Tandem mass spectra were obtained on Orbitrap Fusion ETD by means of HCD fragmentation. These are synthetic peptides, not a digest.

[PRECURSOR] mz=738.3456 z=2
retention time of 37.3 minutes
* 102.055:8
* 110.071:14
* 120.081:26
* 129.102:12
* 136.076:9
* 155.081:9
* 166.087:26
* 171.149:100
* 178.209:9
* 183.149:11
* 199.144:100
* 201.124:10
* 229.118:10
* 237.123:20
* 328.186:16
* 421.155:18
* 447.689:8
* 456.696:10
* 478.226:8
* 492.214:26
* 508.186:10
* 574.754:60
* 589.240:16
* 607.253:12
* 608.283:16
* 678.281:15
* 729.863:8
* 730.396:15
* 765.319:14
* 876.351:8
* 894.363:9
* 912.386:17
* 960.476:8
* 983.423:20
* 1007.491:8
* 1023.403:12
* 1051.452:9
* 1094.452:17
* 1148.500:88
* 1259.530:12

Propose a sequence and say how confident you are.
VVEPGEQEHSFAF (99%)

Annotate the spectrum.
y1+ 166.087
y2+ 237.123
y5+ 608.283
y9+ 1051.452
y10+ 1148.500
y10++ 574.754
b2+ 199.144
b3+ 328.186
y11-H2O+ 1259.530
a2+ 171.149
int. PG 155.081
int. VE-CO 201.124
int. VE 229.118
int. PGEQEH 678.281
imm(E) 102.055
imm(H) 110.071
imm(F) 120.081

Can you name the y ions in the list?
y1, y2, y5, y9 and y10.